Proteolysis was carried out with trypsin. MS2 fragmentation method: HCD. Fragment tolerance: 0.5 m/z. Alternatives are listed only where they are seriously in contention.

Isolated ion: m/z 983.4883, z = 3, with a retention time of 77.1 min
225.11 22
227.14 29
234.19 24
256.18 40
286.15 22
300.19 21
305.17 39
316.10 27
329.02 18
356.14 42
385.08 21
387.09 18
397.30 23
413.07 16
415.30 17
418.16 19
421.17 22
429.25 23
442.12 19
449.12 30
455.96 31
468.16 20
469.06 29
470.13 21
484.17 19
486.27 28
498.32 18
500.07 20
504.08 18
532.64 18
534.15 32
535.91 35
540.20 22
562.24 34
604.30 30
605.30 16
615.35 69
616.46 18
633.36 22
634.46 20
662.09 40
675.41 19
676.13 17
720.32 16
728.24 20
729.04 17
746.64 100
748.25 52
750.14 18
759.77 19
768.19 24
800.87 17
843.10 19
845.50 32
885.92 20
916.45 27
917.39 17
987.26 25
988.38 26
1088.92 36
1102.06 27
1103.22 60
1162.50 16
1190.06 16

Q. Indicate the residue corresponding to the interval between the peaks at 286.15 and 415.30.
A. The gap is 129.15, which matches glutamate (E), residue mass 129.04.

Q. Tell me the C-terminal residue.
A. The residue is lysine (K).

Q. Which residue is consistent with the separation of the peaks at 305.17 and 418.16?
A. Subtraction gives 112.99, which matches the residue mass of leucine or isoleucine (L/I) (113.08).

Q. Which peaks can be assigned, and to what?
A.
746.64: y7
615.35: y12 2+ or b6-H2O
305.17: y3
845.50: y8
604.30: y5
916.45: y9
1102.06: y21 2+ or b21 2+
988.38: y19 2+
234.19: y2
633.36: b6
286.15: b3
675.41: y6
418.16: y4
484.17: b5-H2O
415.30: b4
917.39: y9 isotope

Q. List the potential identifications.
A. ADVESMIPMGYIGEPEEIAAVAAWLASK
Conf.: 0.99

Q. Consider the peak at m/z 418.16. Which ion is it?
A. You are looking at y4 at m/z 418.16, which corresponds to the last 4 residues (LASK), charge 1+.

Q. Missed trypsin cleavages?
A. No, none.

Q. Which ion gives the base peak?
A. The peak at m/z 746.64 is y7: the last 7 residues (AAWLASK), charge 1+.

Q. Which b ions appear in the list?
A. b3, b4 and b6.